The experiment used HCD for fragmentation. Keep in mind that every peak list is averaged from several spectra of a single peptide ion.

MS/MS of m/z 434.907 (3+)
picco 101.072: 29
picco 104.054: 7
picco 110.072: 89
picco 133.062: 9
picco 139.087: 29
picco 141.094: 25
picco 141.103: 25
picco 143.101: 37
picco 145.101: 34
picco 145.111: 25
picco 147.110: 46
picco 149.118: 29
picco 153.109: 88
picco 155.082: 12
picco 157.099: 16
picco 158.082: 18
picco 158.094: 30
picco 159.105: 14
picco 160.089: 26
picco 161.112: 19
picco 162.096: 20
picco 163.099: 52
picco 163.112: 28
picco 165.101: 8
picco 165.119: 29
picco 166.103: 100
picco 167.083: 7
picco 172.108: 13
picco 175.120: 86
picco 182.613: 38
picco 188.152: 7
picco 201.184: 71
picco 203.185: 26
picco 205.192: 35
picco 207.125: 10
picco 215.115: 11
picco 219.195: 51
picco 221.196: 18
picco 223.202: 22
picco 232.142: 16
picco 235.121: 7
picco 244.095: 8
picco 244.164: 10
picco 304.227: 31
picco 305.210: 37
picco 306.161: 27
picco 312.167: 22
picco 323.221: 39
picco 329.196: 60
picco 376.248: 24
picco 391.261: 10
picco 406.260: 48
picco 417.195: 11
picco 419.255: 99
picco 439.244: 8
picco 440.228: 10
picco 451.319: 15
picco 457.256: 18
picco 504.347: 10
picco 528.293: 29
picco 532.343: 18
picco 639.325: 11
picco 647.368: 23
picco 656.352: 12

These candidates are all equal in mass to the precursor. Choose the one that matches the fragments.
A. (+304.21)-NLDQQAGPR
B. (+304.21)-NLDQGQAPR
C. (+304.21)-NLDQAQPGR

Candidate C, (+304.21)-NLDQAQPGR.

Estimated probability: 0.99
Labelled peaks: 101.07 Q immonium; 158.09 y1-NH3; 165.10 y3^2; 175.12 y1; 215.12 y2-NH3; 232.14 y2; 305.21 whole tag; 312.17 y3-NH3; 329.20 y3; 391.26 a1; 419.26 b1; 439.24 y4-H2O; 440.23 y4-NH3; 457.26 y4; 504.35 a2; 528.29 y5; 532.34 b2; 639.33 y6-NH3; 647.37 b3; 656.35 y6